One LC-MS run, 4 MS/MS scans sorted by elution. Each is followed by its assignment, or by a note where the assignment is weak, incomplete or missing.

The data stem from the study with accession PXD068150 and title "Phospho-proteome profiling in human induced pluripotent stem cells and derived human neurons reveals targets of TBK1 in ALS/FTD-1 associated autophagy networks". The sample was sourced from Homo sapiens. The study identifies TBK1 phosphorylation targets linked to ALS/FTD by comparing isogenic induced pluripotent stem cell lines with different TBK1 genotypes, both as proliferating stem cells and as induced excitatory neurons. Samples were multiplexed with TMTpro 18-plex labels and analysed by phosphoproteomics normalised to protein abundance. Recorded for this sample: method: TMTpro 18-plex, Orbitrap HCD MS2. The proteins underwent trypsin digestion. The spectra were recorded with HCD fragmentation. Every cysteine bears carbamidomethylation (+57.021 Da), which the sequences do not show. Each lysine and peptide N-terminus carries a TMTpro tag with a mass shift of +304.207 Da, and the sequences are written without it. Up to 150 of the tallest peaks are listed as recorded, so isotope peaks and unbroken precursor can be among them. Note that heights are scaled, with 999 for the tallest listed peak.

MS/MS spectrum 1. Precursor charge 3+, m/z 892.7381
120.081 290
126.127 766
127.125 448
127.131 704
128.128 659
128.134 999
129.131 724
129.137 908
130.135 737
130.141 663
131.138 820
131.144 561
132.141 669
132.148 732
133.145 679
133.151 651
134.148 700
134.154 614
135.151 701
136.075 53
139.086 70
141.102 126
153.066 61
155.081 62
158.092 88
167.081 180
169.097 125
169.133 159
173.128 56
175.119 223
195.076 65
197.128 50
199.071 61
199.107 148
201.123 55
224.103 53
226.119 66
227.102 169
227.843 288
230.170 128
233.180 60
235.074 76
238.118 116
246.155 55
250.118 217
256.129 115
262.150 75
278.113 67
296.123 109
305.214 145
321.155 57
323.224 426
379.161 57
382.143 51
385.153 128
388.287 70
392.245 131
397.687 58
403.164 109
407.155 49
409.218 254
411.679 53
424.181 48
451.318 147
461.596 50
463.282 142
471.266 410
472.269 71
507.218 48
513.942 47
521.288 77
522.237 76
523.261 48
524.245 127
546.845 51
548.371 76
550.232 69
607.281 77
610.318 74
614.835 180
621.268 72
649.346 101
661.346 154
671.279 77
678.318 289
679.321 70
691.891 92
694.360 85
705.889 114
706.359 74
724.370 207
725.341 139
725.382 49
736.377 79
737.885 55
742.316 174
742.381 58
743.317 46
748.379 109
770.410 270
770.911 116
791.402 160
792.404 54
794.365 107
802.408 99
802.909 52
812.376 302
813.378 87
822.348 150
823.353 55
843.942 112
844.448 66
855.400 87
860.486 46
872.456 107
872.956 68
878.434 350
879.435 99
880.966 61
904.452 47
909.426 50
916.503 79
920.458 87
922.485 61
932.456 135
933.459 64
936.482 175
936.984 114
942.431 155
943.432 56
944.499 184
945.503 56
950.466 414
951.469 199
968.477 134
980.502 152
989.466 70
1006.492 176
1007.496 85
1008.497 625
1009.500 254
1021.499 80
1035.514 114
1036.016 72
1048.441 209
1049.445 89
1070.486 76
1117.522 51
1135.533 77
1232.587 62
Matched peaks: reporter ion at 128.134; reporter ion at 129.137; reporter ion at 131.138; reporter ion at 126.127; reporter ion at 130.135; reporter ion at 132.148; reporter ion at 129.131; reporter ion at 127.131; reporter ion at 135.151; reporter ion at 134.148; reporter ion at 133.145; reporter ion at 132.141; reporter ion at 130.141; reporter ion at 128.128; reporter ion at 133.151; b7+ at 1008.497; reporter ion at 134.154; reporter ion at 131.144; reporter ion at 127.125; y10-H3PO4+ at 950.466; y5+ at 471.266; b5+ at 812.376; Imm-F at 120.081; b7+ M+1 at 1009.500; y1+ at 175.119; y10+ at 1048.441; y8-H3PO4+ at 724.370; y10-H3PO4+ M+1 at 951.469; b7-CH4SO+ at 944.499; b4-CH4SO+ at 661.346; a7+ at 980.502; y8+ at 822.348; intact tag at 305.214; b2+ at 463.282; b4+ at 725.341; b1+ at 392.245; internal PAS-H2O at 238.118; internal PAS at 256.129; y8-NH3++ at 403.164; b5-CH4SO+ at 748.379; b5-H2O+ at 794.365; y10+ M+1 at 1049.445; y1-NH3+ at 158.092; b5+ M+1 at 813.378; y11-H3PO4+ at 1021.499; b3+ at 610.318; internal PASM[+15.9949]FA at 621.268; y5+ M+1 at 472.269; internal PASM[+15.9949]F at 550.232; internal PGA at 226.119; b7-CH4SO+ M+1 at 945.503; y8+ M+1 at 823.353; y2+ at 246.155; y8++ at 411.679; internal SM[+15.9949]F at 382.143; b6+ at 909.426
Candidate: SAM[+15.9949]DSPVPASM[+15.9949]FAPEPSS[+79.9663]PGAAR - highly likely; alternatively SAM[+15.9949]DSPVPASM[+15.9949]FAPEPS[+79.9663]SPGAAR - less likely
PTMs: oxidation on M3, oxidation on M11 and phosphorylation on S18; Molecular formula: C104[13C]7H176N27[15N]2O41PS2; Intensity explained: 66%; Precursor neutral mass: 2675.192 Da; Residues the ladder does not order: P8-A13, P14-E15, P16-S18, P19-A21

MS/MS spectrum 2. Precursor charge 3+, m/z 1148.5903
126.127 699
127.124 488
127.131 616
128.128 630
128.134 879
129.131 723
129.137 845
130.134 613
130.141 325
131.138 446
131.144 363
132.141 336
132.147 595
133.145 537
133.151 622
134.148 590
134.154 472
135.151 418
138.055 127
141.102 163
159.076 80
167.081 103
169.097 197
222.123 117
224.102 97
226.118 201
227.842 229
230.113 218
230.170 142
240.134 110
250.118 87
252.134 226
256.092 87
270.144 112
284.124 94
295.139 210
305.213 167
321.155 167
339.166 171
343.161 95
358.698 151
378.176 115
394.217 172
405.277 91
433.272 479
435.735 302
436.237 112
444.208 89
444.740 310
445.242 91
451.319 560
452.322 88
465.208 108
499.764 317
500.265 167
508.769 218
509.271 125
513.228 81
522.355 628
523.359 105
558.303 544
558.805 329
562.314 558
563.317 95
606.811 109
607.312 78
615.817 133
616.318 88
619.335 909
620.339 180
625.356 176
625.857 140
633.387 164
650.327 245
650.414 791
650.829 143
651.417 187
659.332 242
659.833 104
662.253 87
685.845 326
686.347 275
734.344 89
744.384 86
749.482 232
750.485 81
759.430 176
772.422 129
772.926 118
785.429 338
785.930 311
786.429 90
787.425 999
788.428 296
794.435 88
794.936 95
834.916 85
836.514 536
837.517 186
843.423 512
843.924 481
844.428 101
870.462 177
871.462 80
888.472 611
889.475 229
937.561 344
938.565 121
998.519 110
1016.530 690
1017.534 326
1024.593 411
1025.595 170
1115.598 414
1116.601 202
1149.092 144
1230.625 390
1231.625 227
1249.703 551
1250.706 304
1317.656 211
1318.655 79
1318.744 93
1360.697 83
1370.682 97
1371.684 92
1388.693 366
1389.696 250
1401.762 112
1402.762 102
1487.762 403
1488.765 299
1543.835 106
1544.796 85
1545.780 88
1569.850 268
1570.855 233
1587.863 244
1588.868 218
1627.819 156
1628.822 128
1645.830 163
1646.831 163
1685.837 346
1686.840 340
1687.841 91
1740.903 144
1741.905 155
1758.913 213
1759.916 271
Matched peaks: b5+ at 787.425; b3+ at 619.335; reporter ion at 128.134; reporter ion at 129.137; y3+ at 650.414; reporter ion at 129.131; reporter ion at 126.127; b7+ at 1016.530; reporter ion at 128.128; y2+ at 522.355; reporter ion at 133.151; reporter ion at 127.131; reporter ion at 130.134; b6+ at 888.472; reporter ion at 132.147; reporter ion at 134.148; y1+ at 451.319; b2+ at 562.314; y9+ at 1249.703; reporter ion at 133.145; y5+ at 836.514; y13++ at 843.423; reporter ion at 127.124; y13++ M+1 at 843.924; b1+ at 433.272; reporter ion at 134.154; reporter ion at 131.138; reporter ion at 135.151; b8+ at 1115.598; y7+ at 1024.593; b12+ at 1487.762; b9+ at 1230.625; b11+ at 1388.693; reporter ion at 131.144; y13+ at 1685.837; y6+ at 937.561; y13+ M+1 at 1686.840; reporter ion at 132.141; b7+ M+1 at 1017.534; reporter ion at 130.141; y9+ M+1 at 1250.706; b12+ M+1 at 1488.765; b5+ M+1 at 788.428; b15+ M+1 at 1759.916; b11+ M+1 at 1389.696; y13-H3PO4+ at 1587.863; y4+ at 749.482; b6+ M+1 at 889.475; b9+ M+1 at 1231.625; internal PAT-H2O at 252.134; internal TQ at 230.113; y13-H3PO4+ M+1 at 1588.868; b15+ at 1758.913; b10+ at 1317.656; b8+ M+1 at 1116.601; internal PQ at 226.118; internal PA at 169.097; y3+ M+1 at 651.417; y5+ M+1 at 837.517; b3+ M+1 at 620.339; b6-H2O+ at 870.462; a5+ at 759.430; y9++ at 625.356; y7+ M+1 at 1025.595; intact tag at 305.213; y3-NH3+ at 633.387; b14+ M+1 at 1646.831; b14+ at 1645.830; internal PA-CO at 141.102; b14-H2O+ at 1627.819; b15-H2O+ M+1 at 1741.905; b15-H2O+ at 1740.903; y9++ M+1 at 625.857; b14-H2O+ M+1 at 1628.822; y6+ M+1 at 938.565; internal PAT at 270.144; b7-H2O+ at 998.519; y2+ M+1 at 523.359; y13++ M+2 at 844.428; b11-H2O+ at 1370.682; b2+ M+1 at 563.317; internal QVD at 343.161; y13-H3PO4++ M+1 at 794.936; internal EGP at 284.124; b11-H2O+ M+1 at 1371.684; y13+ M+2 at 1687.841; a1+ at 405.277; internal TQVD at 444.208; y13-H3PO4++ at 794.435; y1+ M+1 at 452.322; internal PATS[+79.9663]PQ at 662.253; b13+ at 1544.796; y13-NH3++ at 834.916; a11+ at 1360.697; y4+ M+1 at 750.485; internal SA at 159.076; b6-H2O+ M+1 at 871.462; b10+ M+1 at 1318.655
Candidate: QEGPATQVDSAVGTLPATS[+79.9663]PQSTSVQAK - highly likely; alternatively QEGPATQVDSAVGTLPAT[+79.9663]SPQSTSVQAK - less likely
PTMs: phosphorylation on S19; Molecular formula: C131[13C]14H242N35[15N]4O54P; Intensity explained: 78%; Precursor neutral mass: 3442.749 Da; Residues the ladder does not order: P4-A5, P16-S19, P20-Q21

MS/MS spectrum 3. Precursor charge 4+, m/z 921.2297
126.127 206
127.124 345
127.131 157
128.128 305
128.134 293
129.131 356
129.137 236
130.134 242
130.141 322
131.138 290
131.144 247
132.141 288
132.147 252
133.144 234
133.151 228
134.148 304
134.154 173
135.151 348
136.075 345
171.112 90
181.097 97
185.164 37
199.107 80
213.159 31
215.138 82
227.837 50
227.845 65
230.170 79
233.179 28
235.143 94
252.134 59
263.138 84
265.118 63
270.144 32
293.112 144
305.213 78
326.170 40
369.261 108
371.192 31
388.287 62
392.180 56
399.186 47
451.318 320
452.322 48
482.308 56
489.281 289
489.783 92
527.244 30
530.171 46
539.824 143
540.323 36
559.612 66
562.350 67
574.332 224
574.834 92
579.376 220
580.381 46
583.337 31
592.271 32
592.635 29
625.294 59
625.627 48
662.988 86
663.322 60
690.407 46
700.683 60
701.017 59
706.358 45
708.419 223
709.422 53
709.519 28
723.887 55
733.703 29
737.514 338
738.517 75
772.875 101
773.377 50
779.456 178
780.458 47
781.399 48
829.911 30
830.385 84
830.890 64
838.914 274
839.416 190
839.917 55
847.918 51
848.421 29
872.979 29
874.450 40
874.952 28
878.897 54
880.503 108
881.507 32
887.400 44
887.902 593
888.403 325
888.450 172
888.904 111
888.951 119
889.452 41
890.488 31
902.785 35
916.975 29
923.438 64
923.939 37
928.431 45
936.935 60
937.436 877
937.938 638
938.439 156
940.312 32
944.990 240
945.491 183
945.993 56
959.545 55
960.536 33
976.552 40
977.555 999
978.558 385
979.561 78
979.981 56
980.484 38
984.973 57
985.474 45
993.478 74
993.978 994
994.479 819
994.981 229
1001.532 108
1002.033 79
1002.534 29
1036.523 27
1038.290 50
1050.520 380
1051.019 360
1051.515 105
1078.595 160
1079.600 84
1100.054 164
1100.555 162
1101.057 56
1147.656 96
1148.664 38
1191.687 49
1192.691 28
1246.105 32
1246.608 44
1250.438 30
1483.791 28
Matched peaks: y6+ at 977.555; b12++ at 993.978; b11++ at 937.436; b12++ M+1 at 994.479; b11++ M+1 at 937.938; b10++ at 887.902; y6+ M+1 at 978.558; b13++ at 1050.520; b13++ M+1 at 1051.019; reporter ion at 129.131; reporter ion at 135.151; Imm-Y at 136.075; reporter ion at 127.124; b1+ at 737.514; b10++ M+1 at 888.403; reporter ion at 130.141; y1+ at 451.318; reporter ion at 128.128; reporter ion at 134.148; reporter ion at 128.134; reporter ion at 131.138; y6++ at 489.281; reporter ion at 132.141; b10-H3PO4++ at 838.914; reporter ion at 132.147; reporter ion at 131.144; reporter ion at 130.134; b12-H3PO4++ at 944.990; reporter ion at 129.137; reporter ion at 133.144; b12++ M+2 at 994.981; reporter ion at 133.151; b5-H3PO4++ at 574.332; y3+ at 708.419; y2+ at 579.376; reporter ion at 126.127; b10-H3PO4++ M+1 at 839.416; b12-H3PO4++ M+1 at 945.491; y4+ at 779.456; reporter ion at 134.154; b11-H3PO4++ at 888.450; b14++ at 1100.054; b14++ M+1 at 1100.555; y7+ at 1078.595; reporter ion at 127.131; b11++ M+2 at 938.439; internal YE at 293.112; b4++ at 539.824; b11-H3PO4++ M+1 at 888.951; b10++ M+2 at 888.904; b1++ at 369.261; y5+ at 880.503; b13-H3PO4++ at 1001.532; b13++ M+2 at 1051.515; b8++ at 772.875; internal TP-H2O at 181.097; b5-H3PO4+ at 1147.656; internal VY-CO at 235.143; b5-H3PO4++ M+1 at 574.834; y6++ M+1 at 489.783; internal TP-CO at 171.112; y7+ M+1 at 1079.600; internal VY at 263.138; b9++ at 830.385; internal LT at 215.138; internal TP at 199.107; b13-H3PO4++ M+1 at 1002.033; intact tag at 305.213; y6+ M+2 at 979.561; b1+ M+1 at 738.517; y2-NH3+ at 562.350; b9++ M+1 at 830.890; internal YE-CO at 265.118; internal PTA-H2O at 252.134; b12-H2O++ at 984.973; b12-H3PO4++ M+2 at 945.993; internal VYE at 392.180; b3++ at 482.308; b14++ M+2 at 1101.057; y6-H2O+ at 959.545; b10-H3PO4++ M+2 at 839.917; b8-H3PO4++ at 723.887; b10-H2O++ at 878.897; y3+ M+1 at 709.422; b8++ M+1 at 773.377; y8+ at 1191.687; y1+ M+1 at 452.322; b9-H3PO4++ at 781.399; internal PTAE at 399.186; y4+ M+1 at 780.458; internal PSDDD at 530.171; y3-H2O+ at 690.407; y2+ M+1 at 580.381; b11-H2O++ at 928.431; b12-H2O++ M+1 at 985.474; b7-H2O++ at 706.358; b16++ M+1 at 1246.608; b11-H3PO4++ M+2 at 889.452; b5-H3PO4+ M+1 at 1148.664; internal VL-CO at 185.164; b4++ M+1 at 540.323; y6-NH3+ at 960.536; internal PTA at 270.144; b16++ at 1246.105; y5+ M+1 at 881.507; internal VL at 213.159; internal TPTA at 371.192; internal PTAEQ at 527.244; p-NH3++++ at 916.975; b13-H3PO4++ M+2 at 1002.534; y8+ M+1 at 1192.691; a1+ at 709.519; y10+ at 1483.791
Candidate: KPEDS[+79.9663]PSDDDVLIVYELTPTAEQK - highly likely
PTMs: phosphorylation on S5; Molecular formula: C141[13C]21H261N30[15N]6O57P; Intensity explained: 92%; Precursor neutral mass: 3680.890 Da; Residues the ladder does not order: P2-E3, S5-D8, Y15-E16

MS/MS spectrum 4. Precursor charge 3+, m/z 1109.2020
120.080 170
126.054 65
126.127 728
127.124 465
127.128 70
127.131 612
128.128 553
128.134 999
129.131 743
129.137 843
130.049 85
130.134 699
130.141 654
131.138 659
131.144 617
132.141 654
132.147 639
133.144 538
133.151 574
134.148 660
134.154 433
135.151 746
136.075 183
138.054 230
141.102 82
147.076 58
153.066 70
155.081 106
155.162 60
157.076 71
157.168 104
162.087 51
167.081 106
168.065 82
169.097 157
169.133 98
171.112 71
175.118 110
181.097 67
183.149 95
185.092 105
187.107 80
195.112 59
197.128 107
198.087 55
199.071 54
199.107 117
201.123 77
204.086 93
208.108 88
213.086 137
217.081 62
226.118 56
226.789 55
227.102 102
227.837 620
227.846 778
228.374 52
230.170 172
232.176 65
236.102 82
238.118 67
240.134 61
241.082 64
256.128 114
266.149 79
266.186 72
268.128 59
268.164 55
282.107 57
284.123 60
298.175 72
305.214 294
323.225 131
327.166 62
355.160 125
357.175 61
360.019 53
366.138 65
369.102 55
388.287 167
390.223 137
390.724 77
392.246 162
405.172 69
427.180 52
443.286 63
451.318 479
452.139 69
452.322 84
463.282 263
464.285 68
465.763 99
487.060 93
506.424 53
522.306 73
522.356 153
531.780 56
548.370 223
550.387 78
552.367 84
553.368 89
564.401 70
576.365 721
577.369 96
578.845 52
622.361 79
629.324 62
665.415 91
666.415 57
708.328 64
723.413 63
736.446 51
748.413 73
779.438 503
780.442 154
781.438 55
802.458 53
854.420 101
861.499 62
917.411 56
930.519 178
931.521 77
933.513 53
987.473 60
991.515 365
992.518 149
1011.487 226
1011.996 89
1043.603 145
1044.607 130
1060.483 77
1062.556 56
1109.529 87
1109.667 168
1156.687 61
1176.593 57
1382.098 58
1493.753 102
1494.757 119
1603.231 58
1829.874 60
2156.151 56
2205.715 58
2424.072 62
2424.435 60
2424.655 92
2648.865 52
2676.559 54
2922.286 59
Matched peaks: reporter ion at 128.134; reporter ion at 129.137; reporter ion at 135.151; reporter ion at 129.131; reporter ion at 126.127; b3+ at 576.365; reporter ion at 130.134; reporter ion at 134.148; reporter ion at 131.138; reporter ion at 130.141; reporter ion at 132.141; reporter ion at 132.147; reporter ion at 131.144; reporter ion at 127.131; reporter ion at 133.151; reporter ion at 128.128; reporter ion at 133.144; y4+ at 779.438; y1+ at 451.318; reporter ion at 127.124; reporter ion at 134.154; y6+ at 991.515; intact tag at 305.214; b2+ at 463.282; a3+ at 548.370; b6+ at 930.519; b1+ at 392.246; y4+ M+1 at 780.442; y2+ at 522.356; y6+ M+1 at 992.518; b7+ at 1043.603; y4++ at 390.223; b7+ M+1 at 1044.607; internal PEQ at 355.160; b11-H2O+ M+1 at 1494.757; b11-H2O+ at 1493.753; b3+ M+1 at 577.369; y1+ M+1 at 452.322; b6+ M+1 at 931.521; y4++ M+1 at 390.724; reporter ion at 127.128; b2+ M+1 at 464.285; b8+ at 1156.687; internal APD at 284.123; y8+ at 1176.593; y7+ at 1062.556; y7++ at 531.780; y22+++ at 917.411; y4+ M+2 at 781.438; b5+ at 802.458
Candidate: SAIPEQIISS[+79.9663]TLSS[+79.9663]PSSNAPDPCAK - less likely; alternatively SAIPEQIISS[+79.9663]T[+79.9663]LSSPSSNAPDPCAK - less likely; alternatively SAIPEQIISST[+79.9663]LSS[+79.9663]PSSNAPDPCAK - less likely; alternatively SAIPEQIIS[+79.9663]STLSS[+79.9663]PSSNAPDPCAK - less likely
Precursor neutral mass: 3324.584 Da